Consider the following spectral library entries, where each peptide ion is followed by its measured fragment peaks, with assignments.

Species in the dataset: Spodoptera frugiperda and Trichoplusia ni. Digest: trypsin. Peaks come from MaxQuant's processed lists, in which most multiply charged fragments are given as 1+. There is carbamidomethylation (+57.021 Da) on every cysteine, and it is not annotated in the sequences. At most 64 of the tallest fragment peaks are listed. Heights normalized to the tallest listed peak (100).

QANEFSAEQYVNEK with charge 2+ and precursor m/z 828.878
(129.102,2) <y1-H2O>
(135.724,2)
(141.104,2)
(147.113,3) <y1>
(149.465,2)
(155.082,4)
(172.108,5) <a2>
(175.119,3)
(178.201,2)
(178.207,3)
(200.103,10) <b2>
(226.082,4) <int(NE-H2O)>
(244.093,12) <int(NE)>
(258.146,2) <y2-H2O>
(279.394,3)
(297.120,16) <b3-NH3>
(373.172,3) <y3-NH3>
(390.200,17) <y3>
(409.135,4)
(425.177,3) <b4-H2O>
(426.164,11) <b4-NH3>
(489.269,5) <y4>
(543.048,3)
(553.272,3)
(570.788,3)
(650.814,3)
(652.335,4) <y5>
(780.384,4) <y6>
(797.407,2)
(806.415,8)
(819.882,5) <parent-H2O^2>
(909.439,4) <y7>
(980.472,9) <y8>
(1067.521,19) <y9>
(1068.500,12)
(1073.492,3)
(1104.535,4)
(1214.557,22) <y10>
(1656.799,100)
Match probability: 99%

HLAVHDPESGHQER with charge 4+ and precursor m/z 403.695
(120.276,7)
(127.209,7)
(129.102,55)
(130.086,16)
(136.076,60)
(147.112,21)
(158.092,13) <y1-NH3>
(175.119,48) <y1>
(178.211,39)
(199.108,22)
(221.103,33)
(223.155,45) <a2>
(244.165,21)
(251.151,74) <b2>
(253.094,38) <int(HD)>
(272.168,14)
(279.661,16) <b5^2>
(285.141,11) <y4^2>
(304.177,20) <b3-H2O>
(322.189,43) <b3>
(369.187,19)
(377.154,14)
(418.697,22)
(421.255,100) <b4>
(421.995,39)
(432.225,33) <y3>
(452.222,18)
(470.228,20)
(514.221,14)
(577.705,12)
(580.327,17)
(605.311,12)
(626.298,13) <y5>
(673.341,47) <b6>
(713.333,93) <y6>
(797.124,11)
(842.370,21) <y7>
(843.386,15)
(923.499,11)
Match probability: 99%

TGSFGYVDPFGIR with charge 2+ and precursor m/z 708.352
(120.081,10) <Imm-F>
(123.904,1)
(136.076,4) <Imm-Y>
(159.077,10) <b2>
(175.119,8) <y1>
(178.238,4)
(194.508,2)
(207.113,9) <int(SF-CO)>
(228.098,7) <b3-H2O>
(235.064,2)
(235.107,2) <int(SF)>
(246.109,10) <b3>
(274.119,2)
(347.171,3)
(404.196,3)
(432.191,4) <b5-H2O>
(487.231,3)
(589.346,100) <y5>
(589.446,4)
(704.377,14) <y6>
(803.445,25) <y7>
(966.502,16) <y8>
(967.525,13)
(1023.528,57) <y9>
(1170.597,4) <y10>
Match probability: 99%